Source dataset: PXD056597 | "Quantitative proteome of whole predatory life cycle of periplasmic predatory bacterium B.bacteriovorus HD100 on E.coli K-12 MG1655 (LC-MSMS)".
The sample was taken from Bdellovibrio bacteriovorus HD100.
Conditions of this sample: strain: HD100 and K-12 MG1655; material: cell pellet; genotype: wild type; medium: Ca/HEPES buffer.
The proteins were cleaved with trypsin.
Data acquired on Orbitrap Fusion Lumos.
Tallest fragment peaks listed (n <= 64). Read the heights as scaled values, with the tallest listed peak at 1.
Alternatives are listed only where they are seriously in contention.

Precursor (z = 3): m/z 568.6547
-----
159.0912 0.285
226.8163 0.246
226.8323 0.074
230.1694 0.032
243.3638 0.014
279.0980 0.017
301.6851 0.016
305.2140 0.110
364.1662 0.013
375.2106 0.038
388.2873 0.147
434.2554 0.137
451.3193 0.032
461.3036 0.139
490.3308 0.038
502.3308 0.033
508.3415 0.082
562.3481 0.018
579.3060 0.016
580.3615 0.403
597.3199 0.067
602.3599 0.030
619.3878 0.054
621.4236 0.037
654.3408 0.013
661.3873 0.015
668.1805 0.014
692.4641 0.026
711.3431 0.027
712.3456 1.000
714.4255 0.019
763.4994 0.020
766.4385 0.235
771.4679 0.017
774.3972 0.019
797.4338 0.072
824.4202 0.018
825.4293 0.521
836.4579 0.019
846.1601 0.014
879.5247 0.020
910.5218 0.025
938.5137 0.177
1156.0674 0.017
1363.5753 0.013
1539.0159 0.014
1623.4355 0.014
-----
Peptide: (tmtpro)-EYDLLWK(tmtpro)E
Posterior probability: 0.99
Formula: C68[13C]14H124N12[15N]4O22; Precursor mass error: -0.3 ppm; Organism: Bdellovibrio bacteriovorus; Stretches of unproven order: K7-E8
Fragment matches: [(712.3456, "b3+"), (825.4293, "b4+"), (580.3615, "y2+"), (159.0912, "immonium W"), (766.4385, "y3+"), (938.5137, "b5+"), (434.2554, "b1+"), (305.2140, "tag ion"), (797.4338, "a4+"), (597.3199, "b2+"), (619.3878, "int. WK(tmtpro)"), (375.2106, "y3-NH3++"), (910.5218, "a5+"), (879.5247, "y4+"), (562.3481, "y2-H2O+"), (279.0980, "int. YD"), (579.3060, "b2-H2O+")]